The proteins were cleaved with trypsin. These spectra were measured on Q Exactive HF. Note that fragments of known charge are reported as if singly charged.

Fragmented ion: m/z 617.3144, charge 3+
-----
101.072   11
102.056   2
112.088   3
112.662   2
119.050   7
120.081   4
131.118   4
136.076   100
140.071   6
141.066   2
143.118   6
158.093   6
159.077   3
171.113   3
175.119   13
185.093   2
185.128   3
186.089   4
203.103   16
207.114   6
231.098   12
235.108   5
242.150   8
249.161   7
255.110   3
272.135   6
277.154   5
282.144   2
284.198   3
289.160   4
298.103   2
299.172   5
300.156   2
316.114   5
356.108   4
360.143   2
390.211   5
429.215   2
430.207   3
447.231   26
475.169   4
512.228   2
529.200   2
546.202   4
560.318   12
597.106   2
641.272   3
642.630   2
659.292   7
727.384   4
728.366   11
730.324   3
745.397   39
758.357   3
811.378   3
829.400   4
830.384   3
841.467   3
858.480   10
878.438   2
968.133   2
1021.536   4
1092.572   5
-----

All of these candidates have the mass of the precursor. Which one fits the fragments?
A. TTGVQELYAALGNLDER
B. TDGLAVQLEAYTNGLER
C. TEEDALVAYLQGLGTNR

C
Ion types: b and y; matched: 2 for A, 1 for B and 16 for C.

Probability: 0.99
Peak annotations: y1 = 175.119, y2 = 289.160, y3 = 390.211, y4 = 447.231, y5 = 560.318, y7 = 745.397, y8 = 858.480, y9 = 1021.536, y10 = 1092.572, b2 = 231.098, b3 = 360.143, b4 = 475.169, b5 = 546.202, b6 = 659.292, b7 = 758.357, b8 = 829.400, y1-NH3 = 158.093, y2-NH3 = 272.135, y4-H2O = 429.215, y4-NH3 = 430.207, y7-H2O = 727.384, y7-NH3 = 728.366, y8-NH3 = 841.467, b6-H2O = 641.272, b8-H2O = 811.378, a2 = 203.103, internal GT-H2O = 141.066, internal VA-CO = 143.118, internal GT = 159.077, internal VA = 171.113, internal AL = 185.128, internal QG = 186.089, internal AY-CO = 207.114, internal AY = 235.108, internal LQ = 242.150, internal YL-CO = 249.161, internal YL = 277.154, internal ALV = 284.198, internal EDA-H2O = 298.103, internal LQG = 299.172, internal DAL = 300.156, internal EDA = 316.114, imm. Q = 101.072, imm. E = 102.056, imm. R-NH3 = 112.088, imm. Y = 136.076